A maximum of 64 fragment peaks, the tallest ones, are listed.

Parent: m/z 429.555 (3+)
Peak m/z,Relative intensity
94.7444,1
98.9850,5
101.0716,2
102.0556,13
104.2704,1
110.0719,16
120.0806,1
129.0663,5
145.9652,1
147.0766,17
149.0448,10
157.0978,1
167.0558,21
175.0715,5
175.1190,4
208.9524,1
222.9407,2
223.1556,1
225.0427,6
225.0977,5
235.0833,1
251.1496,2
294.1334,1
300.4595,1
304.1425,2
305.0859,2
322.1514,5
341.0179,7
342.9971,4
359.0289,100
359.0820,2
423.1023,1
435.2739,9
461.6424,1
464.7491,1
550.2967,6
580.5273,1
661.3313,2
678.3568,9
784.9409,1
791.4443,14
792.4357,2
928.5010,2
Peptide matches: {"SSPSHLQDFIR": 0.99}
Elemental formula: C56H87N17O18
Theoretical neutral mass: 1285.6415 Da
Matched intensity: 32%
Cleavages seen: 7 of 10
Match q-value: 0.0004
Residues whose order the peaks leave open: P3-S4, F9-I10
Peak annotations: 175.1190: y1, 435.2739: y3, 550.2967: y4, 678.3568: y5, 791.4443: y6, 928.5010: y7, 464.7491: y7^2, 175.0715: b2, 661.3313: y5-NH3, 147.0766: a2, 304.1425: PSH-H2O internal, 322.1514: PSH internal, 101.0716: imm. Q, 110.0719: imm. H, 120.0806: imm. F

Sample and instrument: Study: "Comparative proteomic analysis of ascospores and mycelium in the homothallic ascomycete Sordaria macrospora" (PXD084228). Material from Sordaria macrospora was analysed. Mycelium (liquid SWG, 4 days) or ascospores (solid SWG, 9-12 days) ground in liquid nitrogen, lysed; 12% SDS-PAGE lanes cut into 6 slices, in-gel digestion, C18 STAGE tips; nanoLC C18 on Q Exactive HF, data-dependent top-10 HCD. Conditions of this sample: genotype: wild type; medium: SWG medium. The peptides come from proteins digested with trypsin. The mass spectrometer used was Q Exactive HF, with HCD as the fragmentation method.